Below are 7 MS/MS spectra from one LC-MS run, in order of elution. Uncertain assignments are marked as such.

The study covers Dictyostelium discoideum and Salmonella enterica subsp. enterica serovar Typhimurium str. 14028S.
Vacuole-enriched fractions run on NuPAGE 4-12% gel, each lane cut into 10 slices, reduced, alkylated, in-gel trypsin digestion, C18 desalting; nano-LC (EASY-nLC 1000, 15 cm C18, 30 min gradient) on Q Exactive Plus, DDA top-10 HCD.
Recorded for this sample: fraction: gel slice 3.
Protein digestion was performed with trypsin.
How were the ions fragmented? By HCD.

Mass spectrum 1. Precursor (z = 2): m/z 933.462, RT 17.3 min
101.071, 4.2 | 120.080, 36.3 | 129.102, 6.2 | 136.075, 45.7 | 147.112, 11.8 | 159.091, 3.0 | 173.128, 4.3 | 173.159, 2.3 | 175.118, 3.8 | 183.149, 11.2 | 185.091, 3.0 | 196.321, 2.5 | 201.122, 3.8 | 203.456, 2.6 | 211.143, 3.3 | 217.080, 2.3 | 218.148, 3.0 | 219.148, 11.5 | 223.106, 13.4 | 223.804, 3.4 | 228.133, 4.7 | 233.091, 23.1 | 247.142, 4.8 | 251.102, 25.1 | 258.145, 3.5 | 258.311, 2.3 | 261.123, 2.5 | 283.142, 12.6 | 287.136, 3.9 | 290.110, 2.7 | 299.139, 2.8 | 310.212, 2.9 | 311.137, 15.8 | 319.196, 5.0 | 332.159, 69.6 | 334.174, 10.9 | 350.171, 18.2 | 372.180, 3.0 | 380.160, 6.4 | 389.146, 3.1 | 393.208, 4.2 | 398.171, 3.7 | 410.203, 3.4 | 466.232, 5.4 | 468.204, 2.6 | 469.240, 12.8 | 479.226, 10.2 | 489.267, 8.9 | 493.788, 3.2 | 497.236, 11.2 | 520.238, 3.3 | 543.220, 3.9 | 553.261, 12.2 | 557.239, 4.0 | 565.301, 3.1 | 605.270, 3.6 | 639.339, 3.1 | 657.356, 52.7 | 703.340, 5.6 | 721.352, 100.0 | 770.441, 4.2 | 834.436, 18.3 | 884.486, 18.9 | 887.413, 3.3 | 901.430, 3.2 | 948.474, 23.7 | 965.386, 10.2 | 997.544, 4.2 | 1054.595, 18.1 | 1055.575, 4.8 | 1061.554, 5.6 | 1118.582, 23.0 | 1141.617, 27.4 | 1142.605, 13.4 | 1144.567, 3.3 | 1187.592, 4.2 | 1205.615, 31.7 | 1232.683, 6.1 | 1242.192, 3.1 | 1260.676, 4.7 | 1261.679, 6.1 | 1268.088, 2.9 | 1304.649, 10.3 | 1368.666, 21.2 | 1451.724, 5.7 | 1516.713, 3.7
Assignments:
y1 +K: 147.112
y2 +A: 218.148
y3 +T: 319.196
y4 +M(+15.99): 466.232
y5 +S: 553.261
y7 +PA: 721.352
y8 +L: 834.436
y9 +N: 948.474
y10 +L: 1061.554
y11 +G: 1118.582
y12 +S: 1205.615
y13 +Y: 1368.666
b2 +YS: 251.102
b3 +V: 350.171
b4 +F: 497.236
b10: 1144.567
y1-H2O: 129.102
y2-NH3: 201.122
y5-CH4SO: 489.267
y7-CH4SO: 657.356
y7-H2O: 703.340
y8-CH4SO: 770.441
y12-CH4SO: 1141.617
y12-H2O: 1187.592
b2-H2O: 233.091
b3-H2O: 332.159
b4-H2O: 479.226
a2: 223.106
a4: 469.240
LP-CO internal: 183.149
LP internal: 211.143
VF-CO internal: 219.148
LN internal: 228.133
VF internal: 247.142
SGL internal: 258.145
FY-CO internal: 283.142
FY internal: 311.137
SVF internal: 334.174
FYS-H2O internal: 380.160
FYS internal: 398.171
VFY internal: 410.203
imm F: 120.080
imm Y: 136.075
First choice: YSVFYSGLNLPASM(+15.99)TAK isolated at M+1
Conf.: 0.99
Chemical formula: C85H129N19O26S
Calculated mass: 1863.9077 Da
Explained intensity: 78%
Cleavages seen: 14 of 16

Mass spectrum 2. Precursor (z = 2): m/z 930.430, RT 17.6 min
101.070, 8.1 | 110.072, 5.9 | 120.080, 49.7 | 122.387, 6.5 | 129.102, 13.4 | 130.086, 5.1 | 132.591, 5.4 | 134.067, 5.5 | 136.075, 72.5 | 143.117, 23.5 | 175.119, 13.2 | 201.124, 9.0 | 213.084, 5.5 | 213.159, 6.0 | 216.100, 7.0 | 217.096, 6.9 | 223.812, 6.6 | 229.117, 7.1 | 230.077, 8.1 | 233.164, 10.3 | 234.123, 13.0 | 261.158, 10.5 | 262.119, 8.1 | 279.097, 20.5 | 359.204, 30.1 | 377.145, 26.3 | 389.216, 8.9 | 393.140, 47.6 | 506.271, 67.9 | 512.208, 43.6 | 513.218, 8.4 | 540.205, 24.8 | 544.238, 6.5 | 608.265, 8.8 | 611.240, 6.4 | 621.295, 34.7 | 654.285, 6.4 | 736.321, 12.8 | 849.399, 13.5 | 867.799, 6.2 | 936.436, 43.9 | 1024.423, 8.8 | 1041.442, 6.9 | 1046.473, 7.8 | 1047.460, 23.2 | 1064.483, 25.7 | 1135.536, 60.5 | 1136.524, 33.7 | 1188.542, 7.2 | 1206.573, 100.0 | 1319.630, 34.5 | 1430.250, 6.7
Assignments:
y1 +R: 175.119
y3 +PS: 359.204
y4 +F: 506.271
y5 +D: 621.295
y6 +D: 736.321
y7 +I: 849.399
y8 +S: 936.436
y9 +Q: 1064.483
y10 +A: 1135.536
y11 +A: 1206.573
b2 +YD: 279.097
b3 +N: 393.140
b4 +F: 540.205
y9-H2O: 1046.473
y9-NH3: 1047.460
y11-H2O: 1188.542
SI internal: 201.124
ID internal: 229.117
DN internal: 230.077
FI-CO internal: 233.164
NF-CO internal: 234.123
FI internal: 261.158
NF internal: 262.119
DNF internal: 377.145
imm Q: 101.070
imm F: 120.080
imm Y: 136.075
First choice: YDNFIAAQSIDDFPSR isolated at M+1
Conf.: 0.90
Chemical formula: C83H119N21O28
Calculated mass: 1857.8533 Da
Explained intensity: 73%
Cleavages seen: 13 of 15

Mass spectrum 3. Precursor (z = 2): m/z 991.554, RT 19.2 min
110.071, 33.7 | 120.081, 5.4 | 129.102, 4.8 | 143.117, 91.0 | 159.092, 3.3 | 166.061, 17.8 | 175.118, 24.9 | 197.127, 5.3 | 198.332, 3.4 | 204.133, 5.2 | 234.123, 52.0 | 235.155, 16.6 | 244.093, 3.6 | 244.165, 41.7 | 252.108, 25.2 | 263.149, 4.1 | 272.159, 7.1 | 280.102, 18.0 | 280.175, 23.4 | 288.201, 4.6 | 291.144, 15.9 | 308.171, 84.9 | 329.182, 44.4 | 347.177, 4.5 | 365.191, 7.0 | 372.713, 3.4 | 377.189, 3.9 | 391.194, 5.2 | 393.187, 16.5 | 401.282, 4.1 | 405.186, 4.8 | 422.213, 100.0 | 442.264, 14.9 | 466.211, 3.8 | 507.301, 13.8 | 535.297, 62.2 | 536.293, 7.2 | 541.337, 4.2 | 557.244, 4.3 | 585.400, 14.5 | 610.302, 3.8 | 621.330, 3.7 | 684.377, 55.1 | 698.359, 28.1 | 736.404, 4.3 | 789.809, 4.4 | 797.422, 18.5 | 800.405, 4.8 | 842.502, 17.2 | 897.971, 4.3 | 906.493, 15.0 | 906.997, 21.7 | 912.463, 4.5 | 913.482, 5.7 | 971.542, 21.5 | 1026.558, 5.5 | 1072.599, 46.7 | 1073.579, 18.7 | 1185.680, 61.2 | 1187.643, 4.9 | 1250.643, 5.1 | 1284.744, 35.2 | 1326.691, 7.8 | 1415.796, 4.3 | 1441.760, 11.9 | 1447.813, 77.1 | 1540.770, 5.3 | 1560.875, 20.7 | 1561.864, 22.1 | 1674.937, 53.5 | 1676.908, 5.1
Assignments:
y1 +R: 175.118
y2 +L: 288.201
y3 +L: 401.282
y5 +AL: 585.400
y7 +QE: 842.502
y8 +E: 971.542
y9 +T: 1072.599
y10 +L: 1185.680
y11 +V: 1284.744
y12 +Y: 1447.813
y13 +I: 1560.875
y14 +N: 1674.937
y15 2+ +H: 906.493
b2 +(+57.02)-IH: 308.171
b3 +N: 422.213
b4 +I: 535.297
b5 +Y: 698.359
b6 +V: 797.422
y15-NH3 2+: 897.971
b3-NH3: 405.186
b10-H2O: 1250.643
b14-H2O: 1676.908
a1: 143.117
a2: 280.175
a4: 507.301
HN internal: 252.108
HNI internal: 365.191
NIY internal: 391.194
imm H: 110.071
y15 2+ isotope: 906.997
First choice: (+57.02)-IHNIYVLTEQEALLLR
Conf.: 0.80
Not ruled out: IH(+57.02)NIYVLTEQEALLLR - 0.05; something unlisted - 0.15
Too few site-determining ions to place the modification firmly.

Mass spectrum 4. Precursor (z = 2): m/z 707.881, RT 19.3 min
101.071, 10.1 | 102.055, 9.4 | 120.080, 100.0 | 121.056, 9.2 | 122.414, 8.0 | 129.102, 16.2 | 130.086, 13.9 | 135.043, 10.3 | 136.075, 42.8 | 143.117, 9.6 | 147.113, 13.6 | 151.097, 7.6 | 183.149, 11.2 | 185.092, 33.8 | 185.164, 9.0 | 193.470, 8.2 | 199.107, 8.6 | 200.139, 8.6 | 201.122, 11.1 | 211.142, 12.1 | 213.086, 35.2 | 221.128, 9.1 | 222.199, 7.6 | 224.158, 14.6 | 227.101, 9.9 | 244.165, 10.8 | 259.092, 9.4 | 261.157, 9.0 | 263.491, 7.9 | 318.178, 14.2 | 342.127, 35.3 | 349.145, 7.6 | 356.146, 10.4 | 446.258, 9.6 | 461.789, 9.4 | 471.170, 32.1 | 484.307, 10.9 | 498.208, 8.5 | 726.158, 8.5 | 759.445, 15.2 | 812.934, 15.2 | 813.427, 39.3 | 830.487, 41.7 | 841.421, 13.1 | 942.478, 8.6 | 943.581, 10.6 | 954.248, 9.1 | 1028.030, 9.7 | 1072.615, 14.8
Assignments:
y1 +K: 147.113
y4 +VAE: 446.258
y7 +SLL: 759.445
y8 +A: 830.487
y9 +I: 943.581
y10 +E: 1072.615
b2 +DP: 213.086
b3 +E: 342.127
b4 +E: 471.170
y1-H2O: 129.102
y1-NH3: 130.086
a2: 185.092
PEE internal: 356.146
imm E: 102.055
First choice: DPEEIASLLVAEK isolated at M+1
Conf.: 0.99
Chemical formula: C62H104N14O23
Calculated mass: 1412.7399 Da
Explained intensity: 37%
Cleavages seen: 7 of 12

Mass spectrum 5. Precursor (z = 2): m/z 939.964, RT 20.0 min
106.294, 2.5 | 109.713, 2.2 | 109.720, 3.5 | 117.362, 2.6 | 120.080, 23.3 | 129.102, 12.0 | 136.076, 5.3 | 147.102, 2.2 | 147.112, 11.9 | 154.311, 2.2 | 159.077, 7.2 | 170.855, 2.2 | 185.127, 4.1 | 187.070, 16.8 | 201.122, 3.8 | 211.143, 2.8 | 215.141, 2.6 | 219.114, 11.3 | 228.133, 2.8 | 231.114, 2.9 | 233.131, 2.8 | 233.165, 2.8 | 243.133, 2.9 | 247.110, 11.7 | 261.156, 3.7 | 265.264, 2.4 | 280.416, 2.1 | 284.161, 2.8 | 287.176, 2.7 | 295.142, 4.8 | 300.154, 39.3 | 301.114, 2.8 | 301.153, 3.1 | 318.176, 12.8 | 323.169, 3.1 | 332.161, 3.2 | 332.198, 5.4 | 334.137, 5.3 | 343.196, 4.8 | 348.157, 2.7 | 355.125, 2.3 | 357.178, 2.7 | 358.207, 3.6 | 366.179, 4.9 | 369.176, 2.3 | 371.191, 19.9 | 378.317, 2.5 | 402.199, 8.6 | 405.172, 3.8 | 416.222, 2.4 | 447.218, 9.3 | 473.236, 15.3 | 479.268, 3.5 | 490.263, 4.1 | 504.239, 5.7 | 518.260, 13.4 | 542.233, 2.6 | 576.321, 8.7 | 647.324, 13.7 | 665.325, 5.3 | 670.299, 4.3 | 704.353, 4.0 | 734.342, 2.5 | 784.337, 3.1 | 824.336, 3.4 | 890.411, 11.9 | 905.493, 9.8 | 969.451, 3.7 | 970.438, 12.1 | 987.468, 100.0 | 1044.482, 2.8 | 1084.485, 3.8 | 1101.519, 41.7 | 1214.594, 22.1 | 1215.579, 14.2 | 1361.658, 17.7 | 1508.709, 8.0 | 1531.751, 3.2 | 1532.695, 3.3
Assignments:
y1 +K: 147.112
y2 +N: 261.156
y3 +G: 318.176
y4 +E(+57.02): 504.239
y6 +SL: 704.353
y8 +GE: 890.411
y9 +P: 987.468
y10 +N: 1101.519
y11 +L: 1214.594
y12 +F: 1361.658
b2 +GE: 187.070
b3 +L: 300.154
b4 +A: 371.191
b5 +F: 518.260
b6 +F: 665.325
y1-H2O: 129.102
y3-NH3: 301.153
y9-H2O: 969.451
y9-NH3: 970.438
y10-NH3: 1084.485
b6-H2O: 647.324
a2: 159.077
a4: 343.196
a5: 490.263
LA internal: 185.127
SL internal: 201.122
AF internal: 219.114
LN internal: 228.133
EL internal: 243.133
FF internal: 295.142
LAF internal: 332.198
LE(+57.02)G internal: 357.178
AFF internal: 366.179
PGESLE(+57.02) internal: 670.299
imm F: 120.080
First choice: GELAFFLNPGESLE(+57.02)GNK
Conf.: 0.60
Not ruled out: GELAFFLNPGE(+57.02)SLEGNK - 0.10; something unlisted - 0.30
Too few site-determining ions to place the modification firmly.

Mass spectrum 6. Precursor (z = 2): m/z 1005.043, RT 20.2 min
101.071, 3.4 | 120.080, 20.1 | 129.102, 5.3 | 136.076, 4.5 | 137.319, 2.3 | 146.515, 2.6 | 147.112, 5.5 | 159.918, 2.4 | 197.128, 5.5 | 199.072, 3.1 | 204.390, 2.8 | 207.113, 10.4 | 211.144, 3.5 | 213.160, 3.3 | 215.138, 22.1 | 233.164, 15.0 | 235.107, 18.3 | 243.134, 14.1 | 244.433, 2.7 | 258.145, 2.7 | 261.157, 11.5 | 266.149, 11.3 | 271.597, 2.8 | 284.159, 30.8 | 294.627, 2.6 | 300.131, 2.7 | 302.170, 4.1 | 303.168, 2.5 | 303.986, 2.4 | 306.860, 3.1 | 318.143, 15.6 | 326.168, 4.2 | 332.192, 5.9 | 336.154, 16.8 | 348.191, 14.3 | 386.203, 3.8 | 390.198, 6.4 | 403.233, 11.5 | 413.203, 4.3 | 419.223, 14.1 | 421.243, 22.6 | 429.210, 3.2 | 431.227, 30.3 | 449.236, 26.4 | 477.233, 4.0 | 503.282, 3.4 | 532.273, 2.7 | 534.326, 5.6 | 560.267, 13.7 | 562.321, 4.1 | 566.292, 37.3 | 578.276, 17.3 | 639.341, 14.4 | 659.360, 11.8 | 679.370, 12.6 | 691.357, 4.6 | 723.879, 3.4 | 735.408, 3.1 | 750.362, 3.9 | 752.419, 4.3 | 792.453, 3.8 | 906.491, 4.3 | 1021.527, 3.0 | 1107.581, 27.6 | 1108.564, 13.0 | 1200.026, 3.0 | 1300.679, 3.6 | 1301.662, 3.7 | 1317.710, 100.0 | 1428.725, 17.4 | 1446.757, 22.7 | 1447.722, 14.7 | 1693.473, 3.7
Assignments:
y1 +K: 147.112
y3 +GQ: 332.192
y4 +S: 419.223
y5 +F: 566.292
y6 +I: 679.370
y7 +L: 792.453
y8 +N: 906.491
y10 +SN: 1107.581
y12 +PI: 1317.710
y12 2+: 659.360
y13 +E: 1446.757
y13 2+: 723.879
b2 +IT: 215.138
b3 +S: 302.170
b4 +F: 449.236
b5 +I: 562.321
b6 +E: 691.357
y1-H2O: 129.102
y2-NH3: 258.145
y12-NH3: 1300.679
b2-H2O: 197.128
b3-H2O: 284.159
b4-H2O: 431.227
a4: 421.243
a5: 534.326
SF-CO internal: 207.113
PI internal: 211.144
FI-CO internal: 233.164
SF internal: 235.107
IE internal: 243.134
FI internal: 261.157
TSF-H2O internal: 318.143
TSF internal: 336.154
SFI internal: 348.191
FIE internal: 390.198
ISNN internal: 429.210
SFIE internal: 477.233
PISNNL internal: 639.341
imm Q: 101.071
imm F: 120.080
First choice: ITSFIEPISNNLIFSGQK isolated at M+1
Conf.: 0.99
Chemical formula: C92H146N22O28
Calculated mass: 2007.0677 Da
Explained intensity: 76%
Cleavages seen: 13 of 17

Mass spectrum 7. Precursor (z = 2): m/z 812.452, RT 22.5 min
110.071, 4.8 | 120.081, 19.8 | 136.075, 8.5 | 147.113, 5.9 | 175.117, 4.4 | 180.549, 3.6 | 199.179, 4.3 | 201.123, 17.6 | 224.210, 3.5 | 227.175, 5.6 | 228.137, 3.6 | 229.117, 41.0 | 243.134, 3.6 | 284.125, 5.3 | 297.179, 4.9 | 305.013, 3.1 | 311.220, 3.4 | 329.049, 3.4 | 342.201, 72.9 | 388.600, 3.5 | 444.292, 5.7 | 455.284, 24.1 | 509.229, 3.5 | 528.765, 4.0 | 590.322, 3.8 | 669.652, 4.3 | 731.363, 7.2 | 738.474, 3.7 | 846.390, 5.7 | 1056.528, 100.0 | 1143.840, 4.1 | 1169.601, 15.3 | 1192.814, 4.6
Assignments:
y1 +R: 175.117
y4 +VGI: 444.292
y6 +D(+57.02)D: 731.363
y7 +D: 846.390
y9 +PI: 1056.528
y9 2+: 528.765
y10 +L: 1169.601
b2 +DL: 229.117
b3 +L: 342.201
b4 +L: 455.284
a2: 201.123
LL-CO internal: 199.179
LL internal: 227.175
First choice: DLLLLPIDD(+57.02)DVGIR
Conf.: 0.35
Not ruled out: DLLLLPIDDD(+57.02)VGIR - 0.35; something unlisted - 0.30
Too few site-determining ions to place the modification firmly.